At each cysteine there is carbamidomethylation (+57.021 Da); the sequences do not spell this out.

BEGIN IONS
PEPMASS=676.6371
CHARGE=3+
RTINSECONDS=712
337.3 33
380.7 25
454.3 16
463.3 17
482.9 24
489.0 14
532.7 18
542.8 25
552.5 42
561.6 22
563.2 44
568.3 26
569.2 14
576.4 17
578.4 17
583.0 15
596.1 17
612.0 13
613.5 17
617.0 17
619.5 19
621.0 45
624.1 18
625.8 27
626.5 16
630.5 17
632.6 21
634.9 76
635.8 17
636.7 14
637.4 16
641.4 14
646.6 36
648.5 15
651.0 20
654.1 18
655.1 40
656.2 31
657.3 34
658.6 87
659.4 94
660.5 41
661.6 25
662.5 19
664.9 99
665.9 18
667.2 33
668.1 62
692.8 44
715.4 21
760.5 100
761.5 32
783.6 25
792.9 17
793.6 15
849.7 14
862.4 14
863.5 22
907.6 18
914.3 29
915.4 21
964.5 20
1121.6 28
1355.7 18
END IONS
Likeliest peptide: HSTELFM(ox)DSGFSPLCQR
Certainty: very high
PTMs: oxidation on M7
Molecular formula: C86H130N24O29S2
Theoretical neutral mass: 2026.8877 Da
Cleavages seen: 10 of 16
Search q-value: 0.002
Protein: Acetyl-CoA carboxylase 2 (Acacb, E9Q4Z2)
Observed mass: 2026.889 Da
Residues whose order the peaks leave open: H1-L5, D8-S9, Q16-R17
Interpreted peaks:
y5^2: 337.3
y7^2: 454.3
y3: 463.3
y8^2: 482.9
b9^2: 532.7
b10-H2O^2: 552.5
b10^2: 561.6
b5: 568.3
y4: 576.4
b11^2: 634.9
y11^2: 657.3
b6: 715.4
y6: 760.5
y6+i: 761.5
b14^2: 783.6
b7: 862.4
b15^2: 863.5
y7: 907.6
y8: 964.5
b10: 1121.6
b12: 1355.7

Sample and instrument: In terms of species, the sample is from Mus musculus. The sample: strain: Neuro2a; material: cells; treatment: biotin; extract: streptavidin pull-down, SDS-PAGE gel slice, in-gel trypsin digest; method: nanoLC C18, LTQ-Orbitrap Velos Pro, data-dependent CID. Enzymatic digestion was performed using trypsin. Expect fragment mass errors of up to 0.5 m/z.